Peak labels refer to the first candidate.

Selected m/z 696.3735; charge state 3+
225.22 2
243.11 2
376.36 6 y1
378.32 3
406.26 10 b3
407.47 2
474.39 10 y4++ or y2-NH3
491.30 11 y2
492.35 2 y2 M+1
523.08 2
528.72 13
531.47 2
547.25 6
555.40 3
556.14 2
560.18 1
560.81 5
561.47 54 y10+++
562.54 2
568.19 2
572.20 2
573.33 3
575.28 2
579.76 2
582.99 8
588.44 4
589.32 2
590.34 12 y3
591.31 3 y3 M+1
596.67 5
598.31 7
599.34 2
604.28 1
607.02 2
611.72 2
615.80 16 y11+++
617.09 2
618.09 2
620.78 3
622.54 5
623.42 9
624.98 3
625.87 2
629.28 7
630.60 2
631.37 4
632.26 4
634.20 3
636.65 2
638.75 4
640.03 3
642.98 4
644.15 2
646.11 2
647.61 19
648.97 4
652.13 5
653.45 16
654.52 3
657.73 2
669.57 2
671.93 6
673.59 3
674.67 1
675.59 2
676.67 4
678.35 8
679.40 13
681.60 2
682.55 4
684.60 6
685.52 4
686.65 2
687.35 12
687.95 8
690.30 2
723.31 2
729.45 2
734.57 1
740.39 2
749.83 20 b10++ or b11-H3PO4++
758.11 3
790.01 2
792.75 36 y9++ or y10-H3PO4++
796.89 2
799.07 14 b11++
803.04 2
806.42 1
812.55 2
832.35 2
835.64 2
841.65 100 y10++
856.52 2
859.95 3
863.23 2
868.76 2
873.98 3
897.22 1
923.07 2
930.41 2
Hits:
1. (+42.01)-SLYPS(+79.97)LEDLK(+229.16)VDK(+229.16) [99%]
Theoretical neutral mass: 2086.1005 Da
Explained intensity: 48%
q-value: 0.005
Protein's organism: Homo sapiens
Order taken from the database: S1-L2, P4-K10

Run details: Origin (species): Homo sapiens. Sample conditions: strain: HEK293T; material: cells; extract: phosphopeptide enrichment (Fe-NTA); fraction: 5. Proteins were digested with trypsin. MS/MS on Orbitrap Fusion Lumos, fragmentation by CID. Fragments were measured at unit resolution, so match them within 0.5 m/z.